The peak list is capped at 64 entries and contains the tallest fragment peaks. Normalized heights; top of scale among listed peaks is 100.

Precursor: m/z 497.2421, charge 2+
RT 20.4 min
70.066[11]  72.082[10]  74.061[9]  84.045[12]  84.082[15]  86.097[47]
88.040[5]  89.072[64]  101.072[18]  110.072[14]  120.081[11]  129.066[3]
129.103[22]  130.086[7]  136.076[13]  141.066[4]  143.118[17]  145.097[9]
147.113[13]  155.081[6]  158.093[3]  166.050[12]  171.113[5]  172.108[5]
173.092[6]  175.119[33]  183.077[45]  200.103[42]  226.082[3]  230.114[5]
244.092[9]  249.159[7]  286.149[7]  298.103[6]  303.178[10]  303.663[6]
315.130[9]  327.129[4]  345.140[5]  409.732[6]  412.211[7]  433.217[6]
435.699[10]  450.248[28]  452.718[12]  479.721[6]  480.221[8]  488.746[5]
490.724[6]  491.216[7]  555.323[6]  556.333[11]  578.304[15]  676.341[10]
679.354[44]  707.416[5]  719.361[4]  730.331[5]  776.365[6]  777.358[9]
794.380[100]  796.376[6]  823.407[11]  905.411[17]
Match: AQDTQFQR [99%]
Modified residues: none
Chemical formula: C41H64N14O15
Matched intensity: 54%
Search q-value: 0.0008
Neutral mass: 992.470 Da
Residues the ladder does not order: A1-Q2
Ions assigned: 74.061 [T immonium]; 84.045 [Q-NH3 immonium]; 88.040 [D immonium]; 101.072 [Q immonium]; 120.081 [F immonium]; 158.093 [y1-NH3]; 172.108 [a2]; 175.119 [y1]; 183.077 [b2-NH3]; 200.103 [b2]; 230.114 [int TQ]; 244.092 [int QD]; 286.149 [y2-NH3]; 298.103 [b3-NH3]; 303.178 [y2]; 315.130 [b3]; 327.129 [int QDT-H2O]; 345.140 [int QDT]; 433.217 [y3-NH3]; 450.248 [y3]; 452.718 [y7-H2O 2+]; 578.304 [y4]; 679.354 [y5]; 776.365 [y6-H2O]; 777.358 [y6-NH3]; 794.380 [y6]; 905.411 [y7-NH3]

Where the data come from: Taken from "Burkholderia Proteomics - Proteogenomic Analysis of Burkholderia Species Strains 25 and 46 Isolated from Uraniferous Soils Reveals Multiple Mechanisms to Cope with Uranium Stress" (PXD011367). Species: Burkholderia sp. H5.7(2011). Recorded for this sample: strain: SRS-46; genome: SAMN08567954; material: cells; treatment: uranyl nitrate; dose: 1000 µM uranium; time: 1 day; medium: 4 M medium with 0.04% yeast extract. The proteins underwent trypsin digestion. The spectra were recorded on Q Exactive.